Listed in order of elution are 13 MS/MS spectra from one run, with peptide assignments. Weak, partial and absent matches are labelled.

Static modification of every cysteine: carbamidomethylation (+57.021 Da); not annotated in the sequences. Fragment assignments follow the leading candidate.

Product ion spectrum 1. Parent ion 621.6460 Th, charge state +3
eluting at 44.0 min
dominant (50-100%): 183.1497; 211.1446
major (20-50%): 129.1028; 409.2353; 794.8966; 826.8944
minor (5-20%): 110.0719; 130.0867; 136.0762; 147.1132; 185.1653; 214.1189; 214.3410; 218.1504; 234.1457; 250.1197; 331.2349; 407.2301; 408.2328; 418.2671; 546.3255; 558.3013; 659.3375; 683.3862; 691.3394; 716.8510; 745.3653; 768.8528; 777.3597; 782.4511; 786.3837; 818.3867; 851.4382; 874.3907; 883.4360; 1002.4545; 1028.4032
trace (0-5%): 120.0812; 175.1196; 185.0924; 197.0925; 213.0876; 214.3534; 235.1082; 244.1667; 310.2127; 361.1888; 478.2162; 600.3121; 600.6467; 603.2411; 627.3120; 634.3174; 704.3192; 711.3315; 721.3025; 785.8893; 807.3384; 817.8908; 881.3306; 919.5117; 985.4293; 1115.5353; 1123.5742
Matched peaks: none
Best candidate: unassigned

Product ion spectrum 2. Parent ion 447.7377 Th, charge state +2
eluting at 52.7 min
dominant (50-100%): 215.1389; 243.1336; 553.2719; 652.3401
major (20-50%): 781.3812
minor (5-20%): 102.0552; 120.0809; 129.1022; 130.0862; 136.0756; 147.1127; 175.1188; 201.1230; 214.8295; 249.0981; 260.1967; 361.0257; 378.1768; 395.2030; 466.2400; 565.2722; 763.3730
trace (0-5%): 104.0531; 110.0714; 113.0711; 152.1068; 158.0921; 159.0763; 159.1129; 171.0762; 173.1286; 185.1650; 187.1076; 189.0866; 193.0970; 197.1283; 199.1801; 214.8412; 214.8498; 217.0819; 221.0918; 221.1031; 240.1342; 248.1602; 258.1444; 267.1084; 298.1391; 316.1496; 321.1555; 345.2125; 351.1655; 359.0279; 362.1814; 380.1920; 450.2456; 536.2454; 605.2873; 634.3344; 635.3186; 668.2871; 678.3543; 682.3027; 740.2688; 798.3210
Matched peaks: none
Best candidate: no peptide assigned

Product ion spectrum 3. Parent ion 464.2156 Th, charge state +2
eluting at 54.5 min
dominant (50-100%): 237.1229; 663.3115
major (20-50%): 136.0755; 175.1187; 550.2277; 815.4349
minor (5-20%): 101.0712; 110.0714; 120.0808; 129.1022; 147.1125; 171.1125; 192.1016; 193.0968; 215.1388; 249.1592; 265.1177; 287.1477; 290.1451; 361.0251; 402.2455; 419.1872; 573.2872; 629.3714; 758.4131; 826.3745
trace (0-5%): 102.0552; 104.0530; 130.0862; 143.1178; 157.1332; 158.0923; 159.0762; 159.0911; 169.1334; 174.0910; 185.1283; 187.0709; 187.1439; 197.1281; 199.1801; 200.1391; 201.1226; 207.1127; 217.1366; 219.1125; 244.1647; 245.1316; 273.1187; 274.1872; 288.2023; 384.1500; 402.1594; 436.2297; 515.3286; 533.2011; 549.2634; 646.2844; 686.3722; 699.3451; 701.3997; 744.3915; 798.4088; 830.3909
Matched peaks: 175.1187 (y1), 290.1451 (y2), 550.2277 (y4), 663.3115 (y5), 826.3745 (y6), 265.1177 (b2), 158.0923 (y1-NH3), 273.1187 (y2-NH3), 533.2011 (y4-NH3), 646.2844 (y5-NH3), 237.1229 (a2), 102.0552 (imm. E), 104.0530 (imm. M), 136.0755 (imm. Y)
Best candidate: TYLEMDR - 80%; or TYLMEDR - 5%; or none of these - 15%

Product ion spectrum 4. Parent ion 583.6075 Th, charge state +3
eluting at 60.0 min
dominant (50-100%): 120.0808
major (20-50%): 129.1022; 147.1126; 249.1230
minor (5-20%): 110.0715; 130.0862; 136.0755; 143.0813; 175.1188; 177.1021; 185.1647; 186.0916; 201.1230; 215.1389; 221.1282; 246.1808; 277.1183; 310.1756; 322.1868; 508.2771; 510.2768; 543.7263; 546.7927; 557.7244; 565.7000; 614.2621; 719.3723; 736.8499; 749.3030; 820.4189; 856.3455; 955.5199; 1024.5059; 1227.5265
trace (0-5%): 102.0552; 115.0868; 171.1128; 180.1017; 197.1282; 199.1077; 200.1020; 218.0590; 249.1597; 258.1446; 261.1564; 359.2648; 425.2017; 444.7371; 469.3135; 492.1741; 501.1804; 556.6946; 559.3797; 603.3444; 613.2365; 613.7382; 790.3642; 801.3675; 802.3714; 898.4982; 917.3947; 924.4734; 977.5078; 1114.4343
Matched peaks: 147.1126 (y1), 246.1808 (y2), 359.2648 (y3), 559.3797 (y5), 898.4982 (y8), 955.5199 (y9), 546.7927 (y10++), 736.8499 (y13++), 801.3675 (y14++), 277.1183 (b2), 129.1022 (y1-H2O), 130.0862 (y1-NH3), 249.1230 (a2), 201.1230 (int. SL), 218.0590 (int. GC), 102.0552 (imm. E), 110.0715 (imm. H), 120.0808 (imm. F), 136.0755 (imm. Y)
Best candidate: FEGCYHGHSDSLLVK - 99%
Monoisotopic mass: 1747.7988 Da; Precursor mass error: +1.1 ppm; Order taken from the database: G3-Y5, H8-D10, S11-L12

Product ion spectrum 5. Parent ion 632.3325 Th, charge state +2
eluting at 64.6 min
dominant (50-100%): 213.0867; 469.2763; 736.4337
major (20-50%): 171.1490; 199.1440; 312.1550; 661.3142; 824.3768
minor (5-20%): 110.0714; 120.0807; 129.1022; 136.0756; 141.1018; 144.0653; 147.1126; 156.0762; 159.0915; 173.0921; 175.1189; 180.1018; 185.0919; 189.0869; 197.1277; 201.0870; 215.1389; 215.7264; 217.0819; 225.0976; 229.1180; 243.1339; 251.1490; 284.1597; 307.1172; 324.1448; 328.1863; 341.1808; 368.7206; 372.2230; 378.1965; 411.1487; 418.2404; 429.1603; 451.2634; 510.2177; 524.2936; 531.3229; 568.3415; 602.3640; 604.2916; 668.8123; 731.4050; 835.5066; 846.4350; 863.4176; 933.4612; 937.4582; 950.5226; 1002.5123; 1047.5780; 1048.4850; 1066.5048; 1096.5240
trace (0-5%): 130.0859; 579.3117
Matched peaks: none
Best candidate: no reliable match
A peptide near this m/z would explain some peaks: VVEIYGPESSGK, charge 2, m/z 632.82; its peaks: 147.1126 (y1), 199.1440 (b2), 328.1863 (b3), 378.1965 (y4), 604.2916 (y6), 661.3142 (y7), 824.3768 (y8), 937.4582 (y9), 1066.5048 (y10)

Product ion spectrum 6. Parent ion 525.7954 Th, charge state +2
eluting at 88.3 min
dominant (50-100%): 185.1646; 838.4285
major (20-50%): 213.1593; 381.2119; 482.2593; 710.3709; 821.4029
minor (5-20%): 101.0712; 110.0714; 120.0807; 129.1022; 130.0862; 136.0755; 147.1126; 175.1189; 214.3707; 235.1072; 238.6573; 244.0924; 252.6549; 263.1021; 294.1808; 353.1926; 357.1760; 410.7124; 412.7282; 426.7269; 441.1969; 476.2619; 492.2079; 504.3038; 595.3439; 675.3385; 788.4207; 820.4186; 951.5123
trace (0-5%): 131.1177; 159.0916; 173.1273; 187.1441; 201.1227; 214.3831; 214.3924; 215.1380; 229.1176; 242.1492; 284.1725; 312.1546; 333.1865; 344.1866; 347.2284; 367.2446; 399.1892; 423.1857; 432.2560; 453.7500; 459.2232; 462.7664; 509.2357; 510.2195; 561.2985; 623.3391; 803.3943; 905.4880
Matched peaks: none
Best candidate: unidentified
A peptide near this m/z would explain some peaks: DFINEVASR, charge 2, m/z 525.76; its peaks: 175.1189 (y1), 263.1021 (b2), 333.1865 (y3), 432.2560 (y4), 561.2985 (y5), 675.3385 (y6), 788.4207 (y7)

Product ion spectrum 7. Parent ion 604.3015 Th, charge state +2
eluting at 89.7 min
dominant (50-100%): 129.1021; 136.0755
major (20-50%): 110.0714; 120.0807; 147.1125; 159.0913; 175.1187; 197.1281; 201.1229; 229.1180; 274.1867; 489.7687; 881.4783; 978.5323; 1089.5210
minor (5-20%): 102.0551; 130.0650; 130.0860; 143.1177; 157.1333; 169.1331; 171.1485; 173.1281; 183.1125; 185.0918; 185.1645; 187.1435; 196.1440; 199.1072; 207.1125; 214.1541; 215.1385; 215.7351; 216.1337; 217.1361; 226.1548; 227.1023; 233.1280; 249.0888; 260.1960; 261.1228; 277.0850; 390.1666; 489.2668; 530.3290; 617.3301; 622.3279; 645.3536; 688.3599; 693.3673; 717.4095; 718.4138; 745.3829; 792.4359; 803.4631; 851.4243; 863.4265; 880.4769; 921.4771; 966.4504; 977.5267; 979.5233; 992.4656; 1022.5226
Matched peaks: 175.1187 (y1), 274.1867 (y2), 617.3301 (y5), 688.3599 (y6), 851.4243 (y7), 966.4504 (y8), 214.1541 (a2), 136.0755 (imm. Y)
Best candidate: QLDYAIDDVR - 90%
Monoisotopic mass: 1206.5881 Da; Precursor mass error: +0.3 ppm; Order taken from the database: Q1-L2, I6-D8

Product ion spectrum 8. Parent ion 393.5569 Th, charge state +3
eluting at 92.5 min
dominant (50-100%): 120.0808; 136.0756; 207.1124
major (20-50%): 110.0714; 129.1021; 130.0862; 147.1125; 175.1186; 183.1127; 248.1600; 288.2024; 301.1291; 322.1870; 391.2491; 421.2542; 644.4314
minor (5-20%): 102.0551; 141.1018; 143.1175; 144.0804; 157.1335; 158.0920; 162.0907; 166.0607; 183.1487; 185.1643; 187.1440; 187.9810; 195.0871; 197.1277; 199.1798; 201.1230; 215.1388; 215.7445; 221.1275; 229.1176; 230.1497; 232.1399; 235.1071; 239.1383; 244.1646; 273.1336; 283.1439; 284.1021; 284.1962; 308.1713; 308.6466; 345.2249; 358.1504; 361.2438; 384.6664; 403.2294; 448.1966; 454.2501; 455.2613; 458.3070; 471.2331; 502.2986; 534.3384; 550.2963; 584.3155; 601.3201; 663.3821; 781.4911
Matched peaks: none
Best candidate: no confident match

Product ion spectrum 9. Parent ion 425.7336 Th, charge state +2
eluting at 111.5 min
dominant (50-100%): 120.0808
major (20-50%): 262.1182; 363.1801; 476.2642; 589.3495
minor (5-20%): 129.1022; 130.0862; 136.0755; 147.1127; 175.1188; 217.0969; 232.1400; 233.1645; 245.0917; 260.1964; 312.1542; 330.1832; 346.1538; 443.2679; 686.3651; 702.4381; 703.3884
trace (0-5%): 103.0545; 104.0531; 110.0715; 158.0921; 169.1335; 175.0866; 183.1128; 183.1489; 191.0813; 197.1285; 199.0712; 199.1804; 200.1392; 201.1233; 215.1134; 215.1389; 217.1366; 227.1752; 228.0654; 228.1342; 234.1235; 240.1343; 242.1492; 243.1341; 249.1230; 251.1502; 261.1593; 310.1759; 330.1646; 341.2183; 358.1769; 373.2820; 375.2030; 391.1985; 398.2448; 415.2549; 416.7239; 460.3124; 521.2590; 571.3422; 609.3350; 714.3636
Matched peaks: 175.1188 (y1), 232.1400 (y2), 363.1801 (y3), 476.2642 (y4), 589.3495 (y5), 703.3884 (y6), 262.1182 (b2), 375.2030 (b3), 158.0921 (y1-NH3), 215.1134 (y2-NH3), 346.1538 (y3-NH3), 686.3651 (y6-NH3), 245.0917 (b2-NH3), 358.1769 (b3-NH3), 234.1235 (a2), 416.7239 (precursor-H2O++), 199.1804 (int. LL-CO), 200.1392 (int. NL-CO), 227.1752 (int. LL), 228.1342 (int. NL), 341.2183 (int. NLL), 104.0531 (imm. M), 120.0808 (imm. F)
Best candidate: FNLLMGR - 95%
Monoisotopic mass: 849.4531 Da; Precursor mass error: -0.5 ppm; Order taken from the database: none

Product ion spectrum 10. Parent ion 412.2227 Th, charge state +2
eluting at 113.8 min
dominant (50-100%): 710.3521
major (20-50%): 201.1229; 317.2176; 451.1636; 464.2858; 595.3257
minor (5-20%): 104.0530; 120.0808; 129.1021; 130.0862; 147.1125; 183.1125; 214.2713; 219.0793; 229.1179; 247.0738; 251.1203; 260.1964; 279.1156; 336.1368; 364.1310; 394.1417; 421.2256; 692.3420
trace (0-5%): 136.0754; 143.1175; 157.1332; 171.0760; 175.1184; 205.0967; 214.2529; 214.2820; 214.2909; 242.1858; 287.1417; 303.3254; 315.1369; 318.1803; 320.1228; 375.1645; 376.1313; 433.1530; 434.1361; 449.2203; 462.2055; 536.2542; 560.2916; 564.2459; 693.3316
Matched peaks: 147.1125 (y1), 260.1964 (y2), 317.2176 (y3), 464.2858 (y4), 595.3257 (y5), 710.3521 (y6), 229.1179 (b2), 564.2459 (b5), 129.1021 (y1-H2O), 130.0862 (y1-NH3), 242.1858 (y2-H2O), 692.3420 (y6-H2O), 693.3316 (y6-NH3), 201.1229 (a2), 536.2542 (a5), 205.0967 (int. FG), 219.0793 (int. DM-CO), 247.0738 (int. DM), 251.1203 (int. MF-CO), 279.1156 (int. MF), 318.1803 (int. FGI), 336.1368 (int. MFG), 394.1417 (int. DMF), 449.2203 (int. MFGI), 451.1636 (int. DMFG), 104.0530 (imm. M), 120.0808 (imm. F)
Best candidate: IDMFGIK - 98%
Monoisotopic mass: 822.4310 Da; Precursor mass error: -0.1 ppm; Order taken from the database: none

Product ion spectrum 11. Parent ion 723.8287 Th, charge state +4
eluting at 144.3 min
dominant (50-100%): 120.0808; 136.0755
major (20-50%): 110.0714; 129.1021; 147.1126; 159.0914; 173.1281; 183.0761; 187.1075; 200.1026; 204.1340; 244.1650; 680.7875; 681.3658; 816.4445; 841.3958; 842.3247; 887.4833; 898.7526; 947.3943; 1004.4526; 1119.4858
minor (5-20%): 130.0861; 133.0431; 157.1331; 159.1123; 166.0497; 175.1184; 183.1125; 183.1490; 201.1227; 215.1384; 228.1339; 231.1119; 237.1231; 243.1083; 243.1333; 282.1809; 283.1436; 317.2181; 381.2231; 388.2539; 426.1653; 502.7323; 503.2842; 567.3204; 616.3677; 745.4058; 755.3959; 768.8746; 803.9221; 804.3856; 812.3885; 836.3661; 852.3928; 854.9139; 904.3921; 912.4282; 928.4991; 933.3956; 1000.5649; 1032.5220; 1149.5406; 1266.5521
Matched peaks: none
Best candidate: no reliable match

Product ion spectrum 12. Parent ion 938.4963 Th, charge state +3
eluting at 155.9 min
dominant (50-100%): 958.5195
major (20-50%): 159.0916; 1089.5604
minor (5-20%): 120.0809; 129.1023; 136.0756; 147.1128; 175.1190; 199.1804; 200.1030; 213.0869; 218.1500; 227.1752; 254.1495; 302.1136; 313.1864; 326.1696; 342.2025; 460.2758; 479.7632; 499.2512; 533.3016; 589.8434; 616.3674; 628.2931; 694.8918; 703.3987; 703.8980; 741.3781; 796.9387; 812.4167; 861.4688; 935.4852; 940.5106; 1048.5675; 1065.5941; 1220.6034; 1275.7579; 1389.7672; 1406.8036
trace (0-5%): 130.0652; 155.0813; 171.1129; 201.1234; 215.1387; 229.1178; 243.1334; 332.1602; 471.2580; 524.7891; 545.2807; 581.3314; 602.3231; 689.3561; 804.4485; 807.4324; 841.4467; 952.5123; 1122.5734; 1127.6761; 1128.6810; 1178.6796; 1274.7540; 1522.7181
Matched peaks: none
Best candidate: no reliable match

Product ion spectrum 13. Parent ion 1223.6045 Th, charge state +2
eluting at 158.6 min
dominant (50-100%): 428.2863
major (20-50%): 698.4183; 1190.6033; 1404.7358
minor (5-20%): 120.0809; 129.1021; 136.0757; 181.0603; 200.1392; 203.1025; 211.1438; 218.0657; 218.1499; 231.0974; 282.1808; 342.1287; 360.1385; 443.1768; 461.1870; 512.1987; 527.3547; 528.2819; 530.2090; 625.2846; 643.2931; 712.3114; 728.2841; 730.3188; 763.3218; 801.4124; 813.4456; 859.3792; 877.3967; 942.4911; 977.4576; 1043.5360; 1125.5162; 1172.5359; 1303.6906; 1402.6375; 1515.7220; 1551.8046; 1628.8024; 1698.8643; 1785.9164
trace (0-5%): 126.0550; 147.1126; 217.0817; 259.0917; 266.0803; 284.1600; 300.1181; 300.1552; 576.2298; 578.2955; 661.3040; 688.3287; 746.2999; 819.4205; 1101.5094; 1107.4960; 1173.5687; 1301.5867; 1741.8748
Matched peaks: none
Best candidate: unassigned

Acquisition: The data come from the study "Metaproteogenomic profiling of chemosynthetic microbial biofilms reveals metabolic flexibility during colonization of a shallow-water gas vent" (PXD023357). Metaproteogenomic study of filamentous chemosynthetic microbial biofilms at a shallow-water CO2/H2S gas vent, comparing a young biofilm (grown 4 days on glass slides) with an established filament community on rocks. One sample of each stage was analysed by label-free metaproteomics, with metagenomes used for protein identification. The sample: organism: microbial mat metagenome (Epsilon- and Gammaproteobacteria); material: filamentous microbial biofilm; setting: shallow-water marine gas vent, about 3 m depth; extract: total protein, Laemmli buffer and urea, in-gel trypsin digest; method: label-free nanoLC-MS/MS, C18, Q Exactive HF, data-dependent acquisition. Proteins were digested with trypsin.